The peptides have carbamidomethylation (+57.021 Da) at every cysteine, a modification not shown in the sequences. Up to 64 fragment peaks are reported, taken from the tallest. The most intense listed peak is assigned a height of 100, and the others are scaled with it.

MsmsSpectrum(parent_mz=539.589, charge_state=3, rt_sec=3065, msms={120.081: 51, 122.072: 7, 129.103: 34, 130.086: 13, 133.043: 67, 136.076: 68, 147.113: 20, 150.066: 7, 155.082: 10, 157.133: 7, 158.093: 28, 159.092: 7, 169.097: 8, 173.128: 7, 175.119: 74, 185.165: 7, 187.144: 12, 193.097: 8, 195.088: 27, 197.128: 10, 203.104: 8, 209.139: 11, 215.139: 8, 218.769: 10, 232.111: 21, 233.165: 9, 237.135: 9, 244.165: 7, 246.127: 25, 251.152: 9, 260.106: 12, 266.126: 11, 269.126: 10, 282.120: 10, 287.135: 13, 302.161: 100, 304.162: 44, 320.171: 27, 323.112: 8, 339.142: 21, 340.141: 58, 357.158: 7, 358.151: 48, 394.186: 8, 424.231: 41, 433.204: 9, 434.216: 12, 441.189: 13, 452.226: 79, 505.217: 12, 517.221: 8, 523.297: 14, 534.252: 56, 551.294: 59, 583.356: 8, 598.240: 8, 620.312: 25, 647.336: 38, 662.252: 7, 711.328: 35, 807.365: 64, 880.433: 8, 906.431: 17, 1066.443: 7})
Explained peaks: imm C(cam) (133.043) | y1-NH3 (158.093) | y1 (175.119) | int IT-CO (187.144) | b2 (195.088) | int IT-H2O (197.128) | int IT (215.139) | int VC-CO (232.111) | int VC (260.106) | b3 (282.120) | y2-NH3 (287.135) | y2 (304.162) | b4 (339.142) | a5 (424.231) | y3 (433.204) | b5-H2O (434.216) | b5 (452.226) | y4-NH3 (517.221) | a6 (523.297) | y4 (534.252) | b6 (551.294) | y5 (647.336) | b7 (711.328) | y6 (807.365) | y7 (906.431)
Candidate sequences: {"HGSGIVCVCITEER": 0.99}
Mods: only the fixed ones
Backbone bonds with an ion: 12 of 13
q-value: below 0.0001
Protein match: 3,4-dihydroxy-2-butanone 4-phosphate synthase (ribB, B4EW41)
Residues: 61-74
Protein's organism: Proteus mirabilis

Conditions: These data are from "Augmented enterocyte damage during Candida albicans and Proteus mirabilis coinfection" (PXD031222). Species listed for the study: Candida albicans and Proteus mirabilis HI4320. The sample: strain: HI4320; medium: KBM cell culture medium; treatment: none (unconditioned medium); time: 5 h. Digestion was done with trypsin. The instrument in this experiment was Q Exactive HF.